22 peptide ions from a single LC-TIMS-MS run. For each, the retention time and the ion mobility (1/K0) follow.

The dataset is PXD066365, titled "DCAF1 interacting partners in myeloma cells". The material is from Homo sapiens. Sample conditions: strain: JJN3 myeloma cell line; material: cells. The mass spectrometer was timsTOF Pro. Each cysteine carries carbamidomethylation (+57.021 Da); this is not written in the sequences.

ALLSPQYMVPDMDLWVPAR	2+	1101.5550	110.8	1.209
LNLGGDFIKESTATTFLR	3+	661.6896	95.0	0.888
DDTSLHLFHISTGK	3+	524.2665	69.2	0.813
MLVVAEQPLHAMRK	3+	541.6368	57.2	0.812
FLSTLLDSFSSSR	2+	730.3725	98.1	0.995
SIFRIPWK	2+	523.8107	79.1	0.835
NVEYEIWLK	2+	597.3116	85.2	0.906
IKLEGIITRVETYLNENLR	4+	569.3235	108.3	0.843
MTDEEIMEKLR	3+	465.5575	67.7	0.791
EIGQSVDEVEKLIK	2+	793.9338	84.2	1.068
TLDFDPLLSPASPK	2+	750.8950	94.3	1.007
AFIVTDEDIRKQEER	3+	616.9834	56.5	0.846
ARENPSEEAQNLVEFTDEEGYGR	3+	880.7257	84.6	0.929
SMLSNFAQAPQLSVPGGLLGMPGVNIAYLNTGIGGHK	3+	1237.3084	112.1	1.140
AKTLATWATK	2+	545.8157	39.8	0.852
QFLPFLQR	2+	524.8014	90.0	0.849
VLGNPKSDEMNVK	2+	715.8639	40.6	1.000
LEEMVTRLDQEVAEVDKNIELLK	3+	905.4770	106.9	1.112
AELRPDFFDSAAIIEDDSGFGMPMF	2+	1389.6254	117.2	1.363
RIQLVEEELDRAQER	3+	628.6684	62.8	0.862
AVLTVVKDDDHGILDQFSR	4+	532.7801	84.4	0.846
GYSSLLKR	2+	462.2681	40.7	0.809